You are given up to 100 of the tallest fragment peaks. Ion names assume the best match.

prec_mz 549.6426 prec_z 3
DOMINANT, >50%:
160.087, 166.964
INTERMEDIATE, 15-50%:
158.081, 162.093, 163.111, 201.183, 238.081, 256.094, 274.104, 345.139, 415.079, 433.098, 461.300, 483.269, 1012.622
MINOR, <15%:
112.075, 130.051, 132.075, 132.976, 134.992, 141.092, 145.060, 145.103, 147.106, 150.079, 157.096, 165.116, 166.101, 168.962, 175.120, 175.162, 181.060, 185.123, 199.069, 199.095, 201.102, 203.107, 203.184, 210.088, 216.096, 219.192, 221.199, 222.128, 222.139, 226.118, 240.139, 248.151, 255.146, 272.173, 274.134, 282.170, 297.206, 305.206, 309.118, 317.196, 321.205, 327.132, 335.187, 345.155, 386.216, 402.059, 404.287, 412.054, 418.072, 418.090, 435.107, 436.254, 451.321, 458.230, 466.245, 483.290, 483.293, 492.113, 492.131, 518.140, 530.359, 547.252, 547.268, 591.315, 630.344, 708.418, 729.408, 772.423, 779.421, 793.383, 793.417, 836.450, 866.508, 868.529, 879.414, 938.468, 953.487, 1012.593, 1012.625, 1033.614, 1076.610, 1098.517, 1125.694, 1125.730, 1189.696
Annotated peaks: 175.120 (y1), 547.268 (y4), 274.134 (y4^2+), 1076.610 (y6), 1189.696 (y7), 130.051 (b1), 274.104 (b3), 345.139 (b4), 458.230 (b5), 386.216 (y3-CH4SO), 483.269 (y4-CH4SO), 1012.625 (y6-CH4SO), 199.069 (b2-H2O), 256.094 (b3-H2O), 327.132 (b4-H2O)
Peptide matches: {"(ac)-SSGALLPK(itraq8)PQM(ox)R": "90%"}
Mods: acetylation on the N-terminus, an iTRAQ 8-plex tag on K8 and oxidation on M11 | Molecular formula: C64[13C]7H123N20[15N]O21S | Mass error: -4.2 ppm | Intensity explained: 19% | Bonds covered: 7 of 11 | Protein match: Cytochrome c oxidase subunit 6C (Cox6c, Q9CPQ1) | Residues whose order the peaks leave open: S2-G3, P7-K8, P9-M11

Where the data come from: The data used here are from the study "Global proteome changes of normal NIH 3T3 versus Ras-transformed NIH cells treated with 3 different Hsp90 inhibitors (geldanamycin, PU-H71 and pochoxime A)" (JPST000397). The sample was prepared from Mus musculus. Sample conditions: material: cultured fibroblast cells; time: 24 h treatment; medium: DMEM with 10% fetal bovine serum; mixed in run: normal NIH-3T3 and Ras-transformed NIH-3T3 cells treated with vehicle (DMSO), geldanamycin, PU-H71 or pochoxime A. The protein sample was treated with trypsin for digestion. Spectra were acquired on TripleTOF 5600.